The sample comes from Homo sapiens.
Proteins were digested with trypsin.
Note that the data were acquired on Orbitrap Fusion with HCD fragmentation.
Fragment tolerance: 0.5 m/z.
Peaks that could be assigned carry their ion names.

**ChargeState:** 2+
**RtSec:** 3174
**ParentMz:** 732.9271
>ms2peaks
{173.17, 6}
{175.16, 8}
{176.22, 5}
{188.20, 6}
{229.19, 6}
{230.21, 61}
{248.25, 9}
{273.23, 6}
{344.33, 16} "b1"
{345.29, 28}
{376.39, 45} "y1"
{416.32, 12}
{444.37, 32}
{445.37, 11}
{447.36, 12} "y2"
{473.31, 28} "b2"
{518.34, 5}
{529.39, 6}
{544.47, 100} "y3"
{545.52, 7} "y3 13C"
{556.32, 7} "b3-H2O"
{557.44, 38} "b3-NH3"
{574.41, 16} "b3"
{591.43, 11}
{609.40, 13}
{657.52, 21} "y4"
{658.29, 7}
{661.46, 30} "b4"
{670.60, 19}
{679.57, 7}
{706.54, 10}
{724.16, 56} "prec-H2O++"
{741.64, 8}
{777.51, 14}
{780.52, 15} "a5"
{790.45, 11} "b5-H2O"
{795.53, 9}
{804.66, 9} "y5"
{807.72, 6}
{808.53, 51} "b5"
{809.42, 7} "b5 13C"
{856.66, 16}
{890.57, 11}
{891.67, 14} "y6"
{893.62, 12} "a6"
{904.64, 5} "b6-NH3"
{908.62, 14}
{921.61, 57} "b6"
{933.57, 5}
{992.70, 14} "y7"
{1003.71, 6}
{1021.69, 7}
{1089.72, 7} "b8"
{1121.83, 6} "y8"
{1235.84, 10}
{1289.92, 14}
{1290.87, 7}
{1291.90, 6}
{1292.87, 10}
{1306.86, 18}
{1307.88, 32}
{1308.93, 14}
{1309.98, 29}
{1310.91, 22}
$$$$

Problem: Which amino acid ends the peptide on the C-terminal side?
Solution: Lysine, symbol K.

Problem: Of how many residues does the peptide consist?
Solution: Peptide length = 9 residues.

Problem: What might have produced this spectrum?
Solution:
- [TMT6plex]-NETSFLPAK[TMT6plex] (99%)

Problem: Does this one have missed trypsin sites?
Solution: Zero.

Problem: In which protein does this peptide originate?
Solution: ATP-dependent DNA helicase DDX31 (DDX31, Q9H8H2), residues 152 to 160.

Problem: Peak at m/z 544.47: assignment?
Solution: The annotation at m/z 544.47 is y3, which stands for the last 3 residues (PAK), charge 1+.